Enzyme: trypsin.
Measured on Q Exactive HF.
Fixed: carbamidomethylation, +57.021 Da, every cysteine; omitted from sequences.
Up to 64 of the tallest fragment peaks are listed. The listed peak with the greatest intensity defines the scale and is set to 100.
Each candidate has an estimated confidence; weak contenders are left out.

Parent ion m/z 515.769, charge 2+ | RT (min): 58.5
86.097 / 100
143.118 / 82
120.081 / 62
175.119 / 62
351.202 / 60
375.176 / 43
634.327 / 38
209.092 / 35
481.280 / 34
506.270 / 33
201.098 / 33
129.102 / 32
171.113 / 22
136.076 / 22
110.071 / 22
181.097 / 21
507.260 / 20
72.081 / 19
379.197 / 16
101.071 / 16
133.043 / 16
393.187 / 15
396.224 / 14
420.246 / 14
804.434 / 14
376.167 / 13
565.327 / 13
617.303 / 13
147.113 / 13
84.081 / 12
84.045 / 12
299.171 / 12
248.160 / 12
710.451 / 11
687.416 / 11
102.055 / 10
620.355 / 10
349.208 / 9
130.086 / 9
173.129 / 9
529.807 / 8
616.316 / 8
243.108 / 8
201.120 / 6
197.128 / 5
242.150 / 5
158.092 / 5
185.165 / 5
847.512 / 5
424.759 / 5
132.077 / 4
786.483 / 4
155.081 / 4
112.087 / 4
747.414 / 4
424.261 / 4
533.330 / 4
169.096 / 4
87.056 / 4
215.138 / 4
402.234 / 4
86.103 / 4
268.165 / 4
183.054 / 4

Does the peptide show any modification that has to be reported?
Yes. Modification list: dioxidation on W7.

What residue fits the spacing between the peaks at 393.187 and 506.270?
Peak-to-peak difference 113.083; matches leucine or isoleucine (L/I), residue mass 113.084.

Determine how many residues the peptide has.
8 residues in total.

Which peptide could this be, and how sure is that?
- EPGLQIW[Dioxidation]R (90%)

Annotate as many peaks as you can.
y_1 175.119, y_2 393.187, y_3 506.270, y_4 634.327, y_5 747.414, y_6 804.434, y_1-NH3 158.092, y_2-H2O 375.176, y_4-H2O 616.316, y_4-NH3 617.303, b_2-H2O 209.092, b_4-H2O 379.197, a_1 102.055, parent-NH3^2 507.260, internal PGL 268.165, internal GLQ 299.171, internal PGLQ 396.224, immonium E-H2O 84.045, immonium L/I 86.097, immonium Q 101.071, immonium R-NH3 112.087

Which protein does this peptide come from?
Gelsolin (GSN, P06396), residues 65 to 72 (shared; other genes: 1).